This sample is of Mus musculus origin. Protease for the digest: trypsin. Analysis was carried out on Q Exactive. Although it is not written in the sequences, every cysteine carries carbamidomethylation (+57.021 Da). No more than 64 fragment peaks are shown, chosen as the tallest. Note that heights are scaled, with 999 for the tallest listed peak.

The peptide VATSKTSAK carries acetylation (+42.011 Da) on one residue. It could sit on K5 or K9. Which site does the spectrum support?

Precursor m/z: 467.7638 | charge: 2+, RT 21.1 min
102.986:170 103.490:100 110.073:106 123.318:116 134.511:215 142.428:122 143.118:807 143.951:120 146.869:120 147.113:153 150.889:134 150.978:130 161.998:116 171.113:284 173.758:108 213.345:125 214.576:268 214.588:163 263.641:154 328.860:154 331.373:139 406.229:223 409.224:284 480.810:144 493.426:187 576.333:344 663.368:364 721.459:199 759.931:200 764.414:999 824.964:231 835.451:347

It is K5, and not K9, that fits y1 at 147.113 and y4 at 406.229. The modification is on K5: VATSK(+42.01)TSAK.

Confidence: confident, 98%
Explained peaks: 143.118 -> a2, 147.113 -> y1, 171.113 -> b2, 406.229 -> y4, 409.224 -> y8-H2O++, 576.333 -> y5, 663.368 -> y6, 764.414 -> y7, 835.451 -> y8